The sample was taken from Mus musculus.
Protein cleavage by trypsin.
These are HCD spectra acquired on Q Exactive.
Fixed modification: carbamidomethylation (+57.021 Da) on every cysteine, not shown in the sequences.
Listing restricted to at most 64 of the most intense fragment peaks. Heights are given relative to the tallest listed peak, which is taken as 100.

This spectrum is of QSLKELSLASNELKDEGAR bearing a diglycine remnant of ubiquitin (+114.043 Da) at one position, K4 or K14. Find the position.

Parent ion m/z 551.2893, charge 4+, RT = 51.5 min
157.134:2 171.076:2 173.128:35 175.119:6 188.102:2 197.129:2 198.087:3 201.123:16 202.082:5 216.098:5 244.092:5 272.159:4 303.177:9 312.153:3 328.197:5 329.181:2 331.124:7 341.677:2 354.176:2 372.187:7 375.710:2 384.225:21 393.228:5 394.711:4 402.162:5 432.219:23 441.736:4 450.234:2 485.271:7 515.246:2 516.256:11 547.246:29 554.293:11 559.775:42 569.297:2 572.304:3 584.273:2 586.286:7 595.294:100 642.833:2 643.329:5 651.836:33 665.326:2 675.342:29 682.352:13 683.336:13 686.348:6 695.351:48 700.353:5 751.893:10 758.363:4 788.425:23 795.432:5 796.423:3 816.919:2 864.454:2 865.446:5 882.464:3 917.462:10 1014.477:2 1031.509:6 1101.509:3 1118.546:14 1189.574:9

For y10²⁺ at 559.775, y11²⁺ at 595.294 and y13²⁺ at 695.351, K4 gives a match and placement on K14 gives none. So it is K4: QSLK[GG]ELSLASNELKDEGAR.

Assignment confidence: near certain, 99%
Fragment ions:
595.294  y11²⁺
695.351  y13²⁺
559.775  y10²⁺
173.128  int SL-CO
651.836  y12²⁺
675.342  y6
547.246  y5
788.425  y7
432.219  y4
201.123  int SL
1118.546  y10
682.352  b5-H2O
683.336  b5-NH3
516.256  y9²⁺
554.293  b4-NH3
751.893  y14²⁺
917.462  y8
303.177  y3
1189.574  y11
331.124  int SNE
586.286  y11-H2O²⁺
485.271  int LK[GG]E
372.187  int K[GG]E
1031.509  y9
686.348  y13-H2O²⁺
175.119  y1
402.162  int ASNE
795.432  b6-H2O
244.092  int NE
216.098  b2
202.082  int SN
272.159  int SLA
441.736  b7-H2O²⁺
198.087  b2-H2O
882.464  b7-H2O
312.153  b3-NH3
796.423  b6-NH3
1101.509  y10-NH3
572.304  int SLK[GG]E
450.234  y8-H2O²⁺
188.102  a2
642.833  y12-H2O²⁺
329.181  b3
354.176  int K[GG]E-H2O
341.677  b5-H2O²⁺
1014.477  y9-NH3